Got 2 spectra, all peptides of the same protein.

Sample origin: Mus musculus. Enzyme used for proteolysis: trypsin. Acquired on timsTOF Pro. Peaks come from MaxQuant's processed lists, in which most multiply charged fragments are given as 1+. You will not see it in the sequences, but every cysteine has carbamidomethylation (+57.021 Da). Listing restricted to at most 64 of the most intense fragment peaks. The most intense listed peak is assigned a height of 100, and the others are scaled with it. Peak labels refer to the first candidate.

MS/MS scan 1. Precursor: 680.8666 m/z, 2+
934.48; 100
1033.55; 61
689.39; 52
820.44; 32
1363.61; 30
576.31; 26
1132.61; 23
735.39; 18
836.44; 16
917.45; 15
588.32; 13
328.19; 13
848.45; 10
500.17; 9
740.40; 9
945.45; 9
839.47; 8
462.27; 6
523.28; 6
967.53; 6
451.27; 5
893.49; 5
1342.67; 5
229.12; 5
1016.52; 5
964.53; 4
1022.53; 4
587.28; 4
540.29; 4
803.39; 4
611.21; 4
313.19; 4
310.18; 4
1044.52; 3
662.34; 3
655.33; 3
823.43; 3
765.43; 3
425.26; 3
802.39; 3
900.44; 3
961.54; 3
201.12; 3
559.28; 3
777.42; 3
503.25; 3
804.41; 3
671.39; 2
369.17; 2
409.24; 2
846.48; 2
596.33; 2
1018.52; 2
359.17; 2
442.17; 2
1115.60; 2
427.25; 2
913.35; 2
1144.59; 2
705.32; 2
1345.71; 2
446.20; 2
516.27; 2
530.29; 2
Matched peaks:
201.12	a2
229.12	b2
310.18	b3-H2O
313.19	int VVN
328.19	b3
427.25	b4
462.27	y4
523.28	b5-H2O
559.28	y5-NH3
576.31	y5
671.39	y6-H2O
689.39	y6
820.44	y7
917.45	y8-NH3
934.48	y8
1016.52	y9-NH3
1033.55	y9
1115.60	y10-NH3
1132.61	y10
Likeliest peptide: EVVVNMLNSLSR
Match confidence: firm, 99%

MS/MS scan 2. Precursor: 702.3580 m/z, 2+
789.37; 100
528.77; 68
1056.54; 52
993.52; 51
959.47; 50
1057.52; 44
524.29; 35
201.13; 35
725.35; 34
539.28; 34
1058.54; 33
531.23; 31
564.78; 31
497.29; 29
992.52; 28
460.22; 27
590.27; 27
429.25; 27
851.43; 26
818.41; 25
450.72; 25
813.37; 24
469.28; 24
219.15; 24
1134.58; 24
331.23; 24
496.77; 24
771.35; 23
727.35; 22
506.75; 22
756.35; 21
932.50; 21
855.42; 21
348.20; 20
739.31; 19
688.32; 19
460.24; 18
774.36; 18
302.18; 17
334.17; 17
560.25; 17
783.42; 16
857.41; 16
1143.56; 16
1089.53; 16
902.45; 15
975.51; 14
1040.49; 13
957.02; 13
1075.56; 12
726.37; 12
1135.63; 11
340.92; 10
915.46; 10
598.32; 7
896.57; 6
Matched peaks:
219.15	a2
496.77	y9-CH4SO++
528.77	y9++
598.32	int PGLTQT
688.32	y5
771.35	y6-H2O
789.37	y6
902.45	y7
959.47	y8
992.52	y9-CH4SO
1056.54	y9
Likeliest peptide: FVTPGLTQTM(+15.99)HR
Match confidence: firm, 99%

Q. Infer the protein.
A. Sperm microtubule inner protein 6 (SPMIP6, Q2MH31).

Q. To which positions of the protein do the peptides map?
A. FVTPGLTQTMHR (42-53), EVVVNMLNSLSR (158-169).

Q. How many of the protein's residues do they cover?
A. That is 24 of 260 residues, so 9%.